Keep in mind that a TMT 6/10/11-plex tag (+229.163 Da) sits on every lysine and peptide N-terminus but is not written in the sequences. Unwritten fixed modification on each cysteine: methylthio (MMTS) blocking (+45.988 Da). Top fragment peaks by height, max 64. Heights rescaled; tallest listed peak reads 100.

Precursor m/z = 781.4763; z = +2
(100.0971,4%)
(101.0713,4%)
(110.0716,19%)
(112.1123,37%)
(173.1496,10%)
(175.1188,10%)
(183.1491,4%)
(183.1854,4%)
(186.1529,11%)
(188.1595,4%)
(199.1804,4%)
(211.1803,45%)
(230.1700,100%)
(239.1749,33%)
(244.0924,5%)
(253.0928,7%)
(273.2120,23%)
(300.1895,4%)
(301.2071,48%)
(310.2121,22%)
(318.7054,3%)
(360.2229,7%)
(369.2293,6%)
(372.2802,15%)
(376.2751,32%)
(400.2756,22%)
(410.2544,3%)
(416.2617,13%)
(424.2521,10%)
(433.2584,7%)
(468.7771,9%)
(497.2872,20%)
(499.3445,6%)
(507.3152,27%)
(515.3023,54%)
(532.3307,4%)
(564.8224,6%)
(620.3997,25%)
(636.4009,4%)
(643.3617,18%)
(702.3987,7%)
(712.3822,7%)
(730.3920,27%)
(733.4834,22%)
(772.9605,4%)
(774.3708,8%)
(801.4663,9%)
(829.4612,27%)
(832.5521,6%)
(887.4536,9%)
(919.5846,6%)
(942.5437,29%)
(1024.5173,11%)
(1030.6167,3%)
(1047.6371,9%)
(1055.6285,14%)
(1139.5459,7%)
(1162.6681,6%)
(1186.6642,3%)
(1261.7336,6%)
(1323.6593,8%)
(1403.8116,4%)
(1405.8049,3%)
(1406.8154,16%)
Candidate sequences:
1. AVDQSVLLMK (firm, 99%)
Modifications: only the fixed ones
Molecular formula: C64[13C]8H126N14[15N]2O19S
Theoretical neutral mass: 1560.9315 Da
Cleavages seen: 9 of 9
Measured neutral mass: 1560.938 Da
Order not shown by the fragments: none
What each peak is: 230.1700 whole tag | 515.3023 b3 | 301.2071 b1 | 376.2751 y1 | 942.5437 b7 | 829.4612 b6 | 730.3920 b5 | 507.3152 y2 | 620.3997 y3 | 273.2120 a1 | 400.2756 b2 | 733.4834 y4 | 497.2872 b3-H2O | 643.3617 b4 | 372.2802 a2 | 1055.6285 b8 | 1047.6371 y7 | 801.4663 a6 | 712.3822 b5-H2O | 702.3987 a5 | 1162.6681 y8 | 919.5846 y6 | 832.5521 y5 | 1261.7336 y9 | 244.0924 int. DQ | 300.1895 int. SVL | 101.0713 imm Q | 772.9605 precursor-NH3 2+ | 1186.6642 b9 | 1030.6167 y7-NH3

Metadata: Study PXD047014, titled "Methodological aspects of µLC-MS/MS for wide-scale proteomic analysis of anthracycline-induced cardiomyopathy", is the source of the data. The biological material was derived from Oryctolagus cuniculus. Conditions of this sample: strain: New Zealand White; material: left ventricular myocardium; tmt channels: daunorubicin-treated and saline control, 3 animals each. The digest was prepared with trypsin. Precursors were fragmented using HCD; instrument: Q Exactive.